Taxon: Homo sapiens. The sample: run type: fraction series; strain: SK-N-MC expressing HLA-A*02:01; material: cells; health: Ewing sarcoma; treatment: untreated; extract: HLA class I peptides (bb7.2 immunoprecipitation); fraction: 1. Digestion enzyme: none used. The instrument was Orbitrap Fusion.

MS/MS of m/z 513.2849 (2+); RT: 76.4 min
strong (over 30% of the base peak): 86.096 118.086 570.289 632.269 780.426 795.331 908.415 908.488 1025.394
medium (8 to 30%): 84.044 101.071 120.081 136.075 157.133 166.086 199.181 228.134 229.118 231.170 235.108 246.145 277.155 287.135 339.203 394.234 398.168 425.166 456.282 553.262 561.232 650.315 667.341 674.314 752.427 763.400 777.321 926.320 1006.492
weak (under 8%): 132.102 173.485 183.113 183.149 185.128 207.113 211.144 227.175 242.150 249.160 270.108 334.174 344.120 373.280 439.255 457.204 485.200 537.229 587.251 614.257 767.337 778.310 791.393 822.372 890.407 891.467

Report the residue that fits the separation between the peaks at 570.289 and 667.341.
Delta = 97.052; match: proline (P) (residue mass 97.053).

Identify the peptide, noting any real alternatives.
ILDNNPLQV
Probability correct: 99%

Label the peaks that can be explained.
84.044 imm(Q-NH3), 86.096 imm(L/I), 101.071 imm(Q), 118.086 y1, 199.181 a2, 227.175 b2, 228.134 y2-H2O, 229.118 y2-NH3, 246.145 y2, 339.203 int. PLQ, 344.120 int. DNN, 439.255 y4-NH3, 456.282 y4, 457.204 int. LDNN, 553.262 b5-NH3, 570.289 b5, 650.315 b6-NH3, 667.341 b6, 752.427 a7, 763.400 b7-NH3, 780.426 b7, 908.488 b8

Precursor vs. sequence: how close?
m/z (calc) = 513.2849; error = -0.1 ppm.

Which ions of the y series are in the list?
y1, y2 and y4.

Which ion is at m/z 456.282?
The annotation at m/z 456.282 is y4, which stands for the last 4 residues (PLQV), charge 1+.